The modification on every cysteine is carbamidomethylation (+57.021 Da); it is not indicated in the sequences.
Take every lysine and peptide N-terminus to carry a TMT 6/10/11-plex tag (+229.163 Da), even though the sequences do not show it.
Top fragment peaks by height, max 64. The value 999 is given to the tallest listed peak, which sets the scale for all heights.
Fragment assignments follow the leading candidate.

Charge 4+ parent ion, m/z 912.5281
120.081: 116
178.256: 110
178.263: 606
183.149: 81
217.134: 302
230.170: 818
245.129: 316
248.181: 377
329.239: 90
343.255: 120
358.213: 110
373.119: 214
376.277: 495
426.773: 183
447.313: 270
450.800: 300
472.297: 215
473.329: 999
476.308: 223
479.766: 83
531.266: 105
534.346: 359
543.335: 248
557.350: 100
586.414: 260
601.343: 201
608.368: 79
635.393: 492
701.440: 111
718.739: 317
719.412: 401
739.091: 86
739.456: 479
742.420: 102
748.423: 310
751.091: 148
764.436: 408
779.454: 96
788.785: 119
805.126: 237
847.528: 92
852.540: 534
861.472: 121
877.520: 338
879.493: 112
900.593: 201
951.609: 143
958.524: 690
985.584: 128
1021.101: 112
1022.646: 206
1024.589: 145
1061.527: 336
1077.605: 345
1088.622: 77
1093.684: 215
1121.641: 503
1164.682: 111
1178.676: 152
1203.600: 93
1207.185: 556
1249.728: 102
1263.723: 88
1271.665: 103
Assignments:
y1+ +K	376.277
y2+ +A	447.313
y3+ +S	534.346
y4+ +T	635.393
y5+ +E	764.436
y6+ +L	877.520
y7+ +F	1024.589
y8+ +P	1121.641
b4+	900.593
b4++	450.800
b9++	847.528
b10+++ +E	608.368
b11++ +F	985.584
b12++ +A	1021.101
b13+++ +D	719.412
b14+++ +S	748.423
b15++ +L	1178.676
b16++ +G	1207.185
b16+++	805.126
b17++ +I	1263.723
int IPF	358.213
imm. F	120.081
cleaved tag	230.170
Top hit: KVVDYTTAKEFADSLGIPFLETSAK (very high)
Molecular formula: C157[13C]16H276N32[15N]4O48
Error: +4.2 ppm
Matched intensity: 41%
Observed mass: 3646.083 Da

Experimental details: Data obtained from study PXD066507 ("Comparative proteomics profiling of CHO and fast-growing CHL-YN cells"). The sample was prepared from Cricetulus griseus. Sample details: tmt channels: CHO-K1-IgG cells, CHL-YN-IgG cells, lung tissue (triplicates); fraction: 24. Proteolysis: trypsin. Fragmentation was carried out by HCD, with Orbitrap Fusion Lumos as the instrument.